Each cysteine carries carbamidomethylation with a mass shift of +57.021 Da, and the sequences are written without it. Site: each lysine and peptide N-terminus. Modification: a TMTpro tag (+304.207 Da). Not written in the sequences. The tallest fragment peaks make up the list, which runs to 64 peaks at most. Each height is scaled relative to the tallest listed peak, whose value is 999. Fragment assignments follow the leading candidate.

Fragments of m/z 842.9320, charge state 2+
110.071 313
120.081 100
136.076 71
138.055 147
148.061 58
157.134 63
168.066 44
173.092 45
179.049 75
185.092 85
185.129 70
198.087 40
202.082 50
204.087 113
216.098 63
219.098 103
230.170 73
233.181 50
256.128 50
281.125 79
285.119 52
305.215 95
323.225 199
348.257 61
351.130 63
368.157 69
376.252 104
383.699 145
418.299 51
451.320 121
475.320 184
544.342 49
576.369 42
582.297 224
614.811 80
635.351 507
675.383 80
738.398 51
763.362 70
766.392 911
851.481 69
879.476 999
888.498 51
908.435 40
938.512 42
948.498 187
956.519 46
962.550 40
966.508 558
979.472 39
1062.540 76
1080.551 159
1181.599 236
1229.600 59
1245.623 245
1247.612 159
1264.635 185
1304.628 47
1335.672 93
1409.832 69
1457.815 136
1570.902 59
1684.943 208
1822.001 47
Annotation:
879.476: b5
766.392: b4
966.508: b6
635.351: b3
1181.599: b8
948.498: b6-H2O
1264.635: b9-H2O
475.320: b2
1080.551: b7
376.252: b1
219.098: y2
305.215: intact tag
1335.672: b10-H2O
1062.540: b7-H2O
185.129: internal AI
851.481: a5
157.134: internal AI-CO
216.098: internal NT
348.257: a1
148.061: y1
738.398: a4
202.082: internal SN
173.092: internal TA
938.512: a6
198.087: internal NT-H2O
Best candidate: AVCMLSNTTAIAE [confident]
Intensity explained: 58%; Precursor neutral mass: 1683.849 Da

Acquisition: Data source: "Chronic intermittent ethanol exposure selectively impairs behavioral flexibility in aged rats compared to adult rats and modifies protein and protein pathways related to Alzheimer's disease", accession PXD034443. Species: Rattus norvegicus. The sample: material: hippocampus; time: aged (70 weeks old at start); tmt mix: ethanol gavage and water gavage rats; fraction: 3. Protease for the digest: trypsin. The experiment used Q Exactive HF as its mass spectrometer.